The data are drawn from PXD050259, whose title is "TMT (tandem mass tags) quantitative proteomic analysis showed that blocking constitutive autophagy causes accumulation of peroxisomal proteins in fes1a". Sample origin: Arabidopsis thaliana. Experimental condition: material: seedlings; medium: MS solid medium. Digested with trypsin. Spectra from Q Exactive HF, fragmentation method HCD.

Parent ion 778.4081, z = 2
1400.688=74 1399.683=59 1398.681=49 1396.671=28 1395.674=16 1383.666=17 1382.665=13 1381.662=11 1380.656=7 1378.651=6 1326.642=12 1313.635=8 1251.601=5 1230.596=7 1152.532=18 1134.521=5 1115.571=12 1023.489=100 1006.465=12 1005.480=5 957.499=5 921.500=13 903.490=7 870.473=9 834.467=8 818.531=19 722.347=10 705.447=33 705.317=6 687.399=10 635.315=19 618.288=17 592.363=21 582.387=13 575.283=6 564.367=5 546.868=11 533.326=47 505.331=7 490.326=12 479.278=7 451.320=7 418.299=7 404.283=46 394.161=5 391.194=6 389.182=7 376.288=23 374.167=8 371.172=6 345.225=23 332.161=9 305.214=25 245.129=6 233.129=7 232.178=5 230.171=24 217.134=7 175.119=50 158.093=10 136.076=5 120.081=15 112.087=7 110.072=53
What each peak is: Imm-R-NH3 (112.087) | Imm-F (120.081) | y1-NH3 (158.093) | y1 (175.119) | whole tag (305.214) | int(FSP) (332.161) | y3-NH3 (374.167) | a1 (376.288) | int(PGFS) (389.182) | y3 (391.194) | b1 (404.283) | a2 (505.331) | b2 (533.326) | y5-NH3 (618.288) | y5 (635.315) | b4 (687.399) | y6-NH3 (705.317) | y6 (722.347) | b5 (834.467) | b6-H2O (903.490) | b6 (921.500) | y9-H2O (1005.480) | y9-NH3 (1006.465) | y9 (1023.489) | y10-H2O (1134.521) | y10 (1152.532)
Plausible peptides:
1) [TMTpro]-VEPGFSPFSER (99%)
Mods: a TMTpro tag on the N-terminus
Calculated monoisotopic mass: 1554.8003 Da
Precursor error: +0.9 ppm
Matched intensity: 44%
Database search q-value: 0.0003
Order not fixed by the main ion series: P3-G4, P7-F8, S9-E10
Looks chimeric with: [TMTpro]-SSLLLHM[Oxidation]DGTSPIAEDIGR, 3+, precursor 778.08. Ions: y3 (345.225) | b2 (479.278) | b3 (592.363) | b4 (705.447) | b5 (818.531) | y8 (870.473) | y9 (957.499) | y11 (1115.571) | y12 (1230.596)